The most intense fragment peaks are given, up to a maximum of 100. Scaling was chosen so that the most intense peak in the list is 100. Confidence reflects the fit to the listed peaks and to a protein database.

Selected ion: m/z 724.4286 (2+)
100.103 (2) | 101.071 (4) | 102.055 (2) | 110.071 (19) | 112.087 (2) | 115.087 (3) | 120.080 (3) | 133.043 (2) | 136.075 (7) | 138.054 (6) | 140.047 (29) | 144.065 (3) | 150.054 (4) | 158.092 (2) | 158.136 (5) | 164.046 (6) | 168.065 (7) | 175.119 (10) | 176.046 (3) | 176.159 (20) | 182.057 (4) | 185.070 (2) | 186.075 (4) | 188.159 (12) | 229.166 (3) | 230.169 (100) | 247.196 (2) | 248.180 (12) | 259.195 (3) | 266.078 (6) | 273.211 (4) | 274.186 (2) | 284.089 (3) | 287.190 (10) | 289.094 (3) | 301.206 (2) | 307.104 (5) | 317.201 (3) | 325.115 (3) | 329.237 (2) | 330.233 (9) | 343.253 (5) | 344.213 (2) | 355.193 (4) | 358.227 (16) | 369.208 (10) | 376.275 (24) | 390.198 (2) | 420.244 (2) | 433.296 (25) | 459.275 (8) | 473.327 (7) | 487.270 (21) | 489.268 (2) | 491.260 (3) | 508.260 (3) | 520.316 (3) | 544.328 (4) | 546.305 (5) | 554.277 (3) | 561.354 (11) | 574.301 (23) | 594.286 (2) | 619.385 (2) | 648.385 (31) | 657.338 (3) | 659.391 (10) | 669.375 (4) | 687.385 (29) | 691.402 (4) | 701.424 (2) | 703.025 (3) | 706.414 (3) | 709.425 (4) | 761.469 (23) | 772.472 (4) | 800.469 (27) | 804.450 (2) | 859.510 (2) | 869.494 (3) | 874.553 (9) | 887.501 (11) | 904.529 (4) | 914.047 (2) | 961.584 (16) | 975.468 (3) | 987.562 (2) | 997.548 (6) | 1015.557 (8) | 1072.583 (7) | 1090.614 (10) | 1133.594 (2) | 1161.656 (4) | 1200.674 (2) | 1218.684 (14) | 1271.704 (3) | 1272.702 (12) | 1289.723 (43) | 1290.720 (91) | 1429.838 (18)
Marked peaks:
y(1) +K[+229.1629]: 376.275
y(2) +G: 433.296
y(3) +Q: 561.354
y(4) +S: 648.385
y(5) +L: 761.469
y(6) +L: 874.553
y(7) +S: 961.584
y(9) +AE: 1161.656
b(1) +[+229.1629]-G: 287.190
b(2) +A: 358.227
b(3) +E: 487.270
b(4) +S: 574.301
b(5) +L: 687.385
b(6) +L: 800.469
b(7) +S: 887.501
b(8) +Q: 1015.557
b(9) +G: 1072.583
y(3)-NH3: 544.328
b(5)-H2O: 669.375
b(7)-H2O: 869.494
b(8)-H2O: 997.548
a(1): 259.195
a(2): 330.233
a(3): 459.275
a(4): 546.305
a(5): 659.391
a(6): 772.472
a(7): 859.510
a(8): 987.562
immonium Q: 101.071
immonium E: 102.055
tag ion: 230.169
Interpretation: [+229.1629]-GAESLLSQGK[+229.1629]
Certainty: 99%
Modifications: a TMT 6/10/11-plex tag on the N-terminus and a TMT 6/10/11-plex tag on K10; Calculated monoisotopic mass: 1446.8448 Da; Precursor mass error: -1.5 ppm; Share of listed intensity explained: 49%; Bond coverage: 9 of 9; Measured neutral mass: 1446.843 Da; Residues the ladder does not order: none

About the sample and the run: Material from Nematostella vectensis was analysed. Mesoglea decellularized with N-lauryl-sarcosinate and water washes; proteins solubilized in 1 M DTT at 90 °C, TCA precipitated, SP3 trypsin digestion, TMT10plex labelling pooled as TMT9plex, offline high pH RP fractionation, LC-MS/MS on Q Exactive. Recorded for this sample: material: decellularized mesoglea (extracellular matrix). The proteins had been digested by trypsin. Run on Q Exactive.